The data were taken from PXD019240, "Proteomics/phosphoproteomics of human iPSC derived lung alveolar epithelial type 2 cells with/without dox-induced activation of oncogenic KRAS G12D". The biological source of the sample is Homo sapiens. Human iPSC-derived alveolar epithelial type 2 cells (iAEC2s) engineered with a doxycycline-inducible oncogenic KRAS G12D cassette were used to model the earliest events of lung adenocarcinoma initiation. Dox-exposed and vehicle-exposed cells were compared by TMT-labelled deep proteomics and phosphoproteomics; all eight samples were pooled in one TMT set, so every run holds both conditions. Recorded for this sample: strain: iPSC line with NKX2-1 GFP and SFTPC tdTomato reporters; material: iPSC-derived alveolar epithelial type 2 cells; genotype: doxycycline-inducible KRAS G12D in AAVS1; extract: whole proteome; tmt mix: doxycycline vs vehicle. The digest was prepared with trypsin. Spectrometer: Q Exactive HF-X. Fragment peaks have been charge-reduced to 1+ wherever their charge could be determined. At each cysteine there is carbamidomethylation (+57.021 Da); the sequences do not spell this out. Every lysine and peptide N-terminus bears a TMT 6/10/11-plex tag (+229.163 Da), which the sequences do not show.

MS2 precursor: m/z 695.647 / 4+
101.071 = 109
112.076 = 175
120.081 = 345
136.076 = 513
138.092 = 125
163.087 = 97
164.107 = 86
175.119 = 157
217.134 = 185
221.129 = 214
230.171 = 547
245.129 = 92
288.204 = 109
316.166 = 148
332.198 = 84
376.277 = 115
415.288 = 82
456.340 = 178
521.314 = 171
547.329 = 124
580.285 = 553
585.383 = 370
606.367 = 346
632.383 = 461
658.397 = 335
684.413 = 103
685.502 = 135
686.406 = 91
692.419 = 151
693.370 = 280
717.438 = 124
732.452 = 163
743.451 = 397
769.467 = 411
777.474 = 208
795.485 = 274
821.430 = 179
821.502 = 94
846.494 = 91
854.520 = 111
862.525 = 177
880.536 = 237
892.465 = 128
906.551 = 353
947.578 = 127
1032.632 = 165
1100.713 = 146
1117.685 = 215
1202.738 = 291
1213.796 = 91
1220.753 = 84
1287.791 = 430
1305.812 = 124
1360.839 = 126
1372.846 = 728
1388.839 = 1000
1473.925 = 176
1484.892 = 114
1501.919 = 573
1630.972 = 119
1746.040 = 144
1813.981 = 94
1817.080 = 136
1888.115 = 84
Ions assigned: {"175.119": "y1", "580.285": "y5", "693.370": "y6", "821.430": "y7", "892.465": "y8", "456.340": "b2", "585.383": "b3", "732.452": "b4", "846.494": "b5", "1388.839": "b8", "1501.919": "b9", "1746.040": "b11", "1817.080": "b12", "1888.115": "b13", "686.406": "b8-NH3²⁺", "1484.892": "b9-NH3", "1360.839": "a8", "1473.925": "a9", "316.166": "internal PFA", "101.071": "imm Q", "120.081": "imm F", "230.171": "whole tag"}
Likeliest peptide: LLEFNQGKLPFAAAQIGNSFR - 0.99
Modified residues: only the fixed ones | Calculated mass: 2778.5587 Da | Matched intensity: 40% | Cleavages seen: 13 of 20 | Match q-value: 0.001 | Protein match: Glycine--tRNA ligase (GARS1, P41250) | Position in protein: 311-331 | Measured neutral mass: 2778.559 Da | Order not fixed by the main ion series: L1-L2, Q6-K8, P10-F11, G17-F20